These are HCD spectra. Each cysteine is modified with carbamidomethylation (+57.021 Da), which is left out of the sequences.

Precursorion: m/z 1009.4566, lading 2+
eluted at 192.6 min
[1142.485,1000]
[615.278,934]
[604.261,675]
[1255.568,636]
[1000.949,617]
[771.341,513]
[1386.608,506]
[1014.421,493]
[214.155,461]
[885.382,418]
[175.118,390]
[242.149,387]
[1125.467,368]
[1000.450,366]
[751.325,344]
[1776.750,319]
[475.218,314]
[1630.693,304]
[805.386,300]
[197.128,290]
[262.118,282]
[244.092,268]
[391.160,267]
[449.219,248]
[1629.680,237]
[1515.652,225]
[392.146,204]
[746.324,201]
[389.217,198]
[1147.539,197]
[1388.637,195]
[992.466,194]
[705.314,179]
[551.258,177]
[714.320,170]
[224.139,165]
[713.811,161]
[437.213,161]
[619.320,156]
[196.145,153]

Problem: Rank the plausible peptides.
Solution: QLFNEMIQENGYNFDR
Confidence: almost certain

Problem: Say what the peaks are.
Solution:
* 175.118 = y1
* 437.213 = y3
* 551.258 = y4
* 714.320 = y5
* 771.341 = y6
* 885.382 = y7
* 1014.421 = y8
* 1142.485 = y9
* 1255.568 = y10
* 1386.608 = y11
* 1515.652 = y12
* 1629.680 = y13
* 1776.750 = y14
* 242.149 = b2
* 389.217 = b3
* 1125.467 = y9-NH3
* 224.139 = b2-H2O
* 615.278 = b5-NH3
* 214.155 = a2
* 1000.450 = precursor-H2O++
* 1000.949 = precursor-NH3++
* 244.092 = NE internal
* 262.118 = FN internal
* 391.160 = FNE internal
* 1630.693 = y13 M+1

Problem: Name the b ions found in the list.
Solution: b2 and b3.